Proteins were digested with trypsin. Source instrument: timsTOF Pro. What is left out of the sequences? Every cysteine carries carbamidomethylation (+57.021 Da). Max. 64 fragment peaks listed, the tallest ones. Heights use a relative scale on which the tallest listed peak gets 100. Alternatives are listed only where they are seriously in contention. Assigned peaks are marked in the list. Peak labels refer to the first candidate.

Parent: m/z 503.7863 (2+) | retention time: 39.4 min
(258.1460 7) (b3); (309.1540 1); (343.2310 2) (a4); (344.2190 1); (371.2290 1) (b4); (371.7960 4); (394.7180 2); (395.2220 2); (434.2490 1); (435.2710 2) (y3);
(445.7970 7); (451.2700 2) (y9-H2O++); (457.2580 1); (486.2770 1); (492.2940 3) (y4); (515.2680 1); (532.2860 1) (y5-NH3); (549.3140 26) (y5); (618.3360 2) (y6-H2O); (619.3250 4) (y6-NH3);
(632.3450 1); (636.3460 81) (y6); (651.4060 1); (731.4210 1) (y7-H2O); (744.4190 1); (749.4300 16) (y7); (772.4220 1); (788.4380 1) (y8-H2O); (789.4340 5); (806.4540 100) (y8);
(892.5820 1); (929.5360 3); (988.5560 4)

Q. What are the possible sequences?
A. SLGLSGGFLR [99%]

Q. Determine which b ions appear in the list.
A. b3 and b4.

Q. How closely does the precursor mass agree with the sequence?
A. Referenced to the computed m/z of 503.7876, the error is -2.7 ppm.

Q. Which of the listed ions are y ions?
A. y3, y4, y5, y6, y7 and y8.

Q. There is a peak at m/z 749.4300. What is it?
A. What appears at m/z 749.4300 is y7, namely the last 7 residues (LSGGFLR), charge 1+.